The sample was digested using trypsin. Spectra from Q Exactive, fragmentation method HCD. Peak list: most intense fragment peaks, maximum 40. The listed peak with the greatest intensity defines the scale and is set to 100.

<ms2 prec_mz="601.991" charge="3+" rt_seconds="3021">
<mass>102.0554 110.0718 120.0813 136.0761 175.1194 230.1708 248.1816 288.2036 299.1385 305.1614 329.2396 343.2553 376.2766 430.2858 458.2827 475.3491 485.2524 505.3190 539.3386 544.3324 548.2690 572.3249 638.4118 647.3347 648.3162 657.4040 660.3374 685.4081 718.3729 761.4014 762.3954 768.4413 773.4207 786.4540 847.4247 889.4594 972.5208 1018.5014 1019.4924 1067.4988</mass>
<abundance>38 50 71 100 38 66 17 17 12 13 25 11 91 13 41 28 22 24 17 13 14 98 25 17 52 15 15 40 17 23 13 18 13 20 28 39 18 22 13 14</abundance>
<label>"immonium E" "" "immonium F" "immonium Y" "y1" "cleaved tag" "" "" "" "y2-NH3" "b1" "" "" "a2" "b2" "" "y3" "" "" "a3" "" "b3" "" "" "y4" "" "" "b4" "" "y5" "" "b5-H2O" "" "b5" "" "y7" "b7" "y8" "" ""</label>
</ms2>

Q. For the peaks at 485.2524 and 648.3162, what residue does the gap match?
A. The separation is 163.0638, consistent with tyrosine (Y) at residue mass 163.0633.

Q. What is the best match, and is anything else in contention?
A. (tmt)-VENLTEGAIYYFR
Chance of being right: 0.99

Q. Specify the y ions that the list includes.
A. y1, y3, y4, y5, y7 and y8.

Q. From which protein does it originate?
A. Titin (TTN, Q8WZ42), residues 25103 to 25115.

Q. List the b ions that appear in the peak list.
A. b1, b2, b3, b4, b5 and b7.